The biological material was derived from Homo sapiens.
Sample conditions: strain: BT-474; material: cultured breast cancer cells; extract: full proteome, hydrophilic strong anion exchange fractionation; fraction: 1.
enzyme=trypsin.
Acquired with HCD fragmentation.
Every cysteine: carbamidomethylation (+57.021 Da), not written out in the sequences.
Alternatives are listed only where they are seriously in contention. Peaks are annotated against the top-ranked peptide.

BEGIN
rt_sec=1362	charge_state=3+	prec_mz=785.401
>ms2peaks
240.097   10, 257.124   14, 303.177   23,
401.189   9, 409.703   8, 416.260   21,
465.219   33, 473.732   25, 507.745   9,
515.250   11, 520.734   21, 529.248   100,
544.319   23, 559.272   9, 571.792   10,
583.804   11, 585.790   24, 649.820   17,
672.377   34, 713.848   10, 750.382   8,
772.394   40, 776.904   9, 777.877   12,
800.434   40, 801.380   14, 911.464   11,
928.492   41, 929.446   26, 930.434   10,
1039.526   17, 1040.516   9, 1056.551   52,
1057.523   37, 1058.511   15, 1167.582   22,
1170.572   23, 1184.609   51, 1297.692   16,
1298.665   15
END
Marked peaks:
257.12 internal QQ
303.18 y2
401.19 b6^2
416.26 y3
465.22 b7^2
520.73 b8-NH3^2
529.25 b8^2
544.32 y4
559.27 b4
585.79 b9^2
649.82 b10^2
672.38 y5
713.85 b11^2
777.88 b12^2
800.43 y6
801.38 b6
911.46 y7-NH3
928.49 y7
1039.53 y8-NH3
1056.55 y8
1167.58 y9-NH3
1170.57 b9
1184.61 y9
1297.69 y10
Plausible peptides:
#1 (+43.01)-LHHQNQQQIQQQQQQLQR [very high]
Modifications: carbamylation on the N-terminus
Elemental formula: C96H156N38O32
Monoisotopic mass: 2353.1748 Da
Matched intensity: 71%